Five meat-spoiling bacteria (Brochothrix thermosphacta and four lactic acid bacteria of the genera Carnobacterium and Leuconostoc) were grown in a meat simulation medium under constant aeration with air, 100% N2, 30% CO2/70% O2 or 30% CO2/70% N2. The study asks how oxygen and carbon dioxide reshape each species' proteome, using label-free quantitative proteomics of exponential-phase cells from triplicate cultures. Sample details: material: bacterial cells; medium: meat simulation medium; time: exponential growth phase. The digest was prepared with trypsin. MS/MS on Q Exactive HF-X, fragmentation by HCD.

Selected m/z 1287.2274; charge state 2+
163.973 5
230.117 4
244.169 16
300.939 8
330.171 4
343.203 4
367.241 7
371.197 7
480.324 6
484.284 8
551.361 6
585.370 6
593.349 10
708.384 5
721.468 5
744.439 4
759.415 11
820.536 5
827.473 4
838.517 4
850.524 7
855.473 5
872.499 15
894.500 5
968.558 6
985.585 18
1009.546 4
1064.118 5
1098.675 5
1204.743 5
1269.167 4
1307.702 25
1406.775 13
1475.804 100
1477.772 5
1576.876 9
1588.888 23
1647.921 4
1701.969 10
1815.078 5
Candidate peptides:
1) FLQEQLLLLPAANISTIDAYALR: 0.90
PTMs: none
Elemental formula: C119H193N29O34
Explained intensity: 64%
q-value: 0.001
Marked peaks: 330.17 -> TID internal, 371.20 -> LQE internal, 484.28 -> EQLL internal, 593.35 -> y5, 708.38 -> y6, 759.42 -> b6, 855.47 -> b7-NH3, 872.50 -> b7, 968.56 -> b8-NH3, 985.59 -> b8, 1009.55 -> y9, 1098.68 -> b9, 1307.70 -> y12, 1475.80 -> y14, 1588.89 -> y15, 1701.97 -> y16